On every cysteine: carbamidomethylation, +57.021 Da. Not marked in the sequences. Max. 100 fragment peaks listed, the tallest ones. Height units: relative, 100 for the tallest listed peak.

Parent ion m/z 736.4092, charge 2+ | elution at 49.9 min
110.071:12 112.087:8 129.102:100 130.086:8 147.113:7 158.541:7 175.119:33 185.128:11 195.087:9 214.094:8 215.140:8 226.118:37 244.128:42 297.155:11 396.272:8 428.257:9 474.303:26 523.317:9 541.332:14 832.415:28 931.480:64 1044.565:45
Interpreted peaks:
  112.09 Imm-R-NH3
  175.12 y1+
  185.13 b2+
  244.13 int DK
  474.30 y4+
  523.32 b5-H2O+
  541.33 b5+
  832.42 y7+
  931.48 y8+
  1044.57 y9+
Best hit: LADKIVNEDLSVR (0.99)
Modifications: none
Elemental formula: C63H110N18O22
Precursor error: -0.2 ppm
Cleavages seen: 6 of 12
Observed mass: 1470.804 Da

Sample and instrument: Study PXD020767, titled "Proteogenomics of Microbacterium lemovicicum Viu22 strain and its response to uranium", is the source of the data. Material from Microbacterium sp. LEw-1055 was analysed. Sample conditions: strain: Viu22. For digestion, trypsin was used. MS used: Q Exactive HF.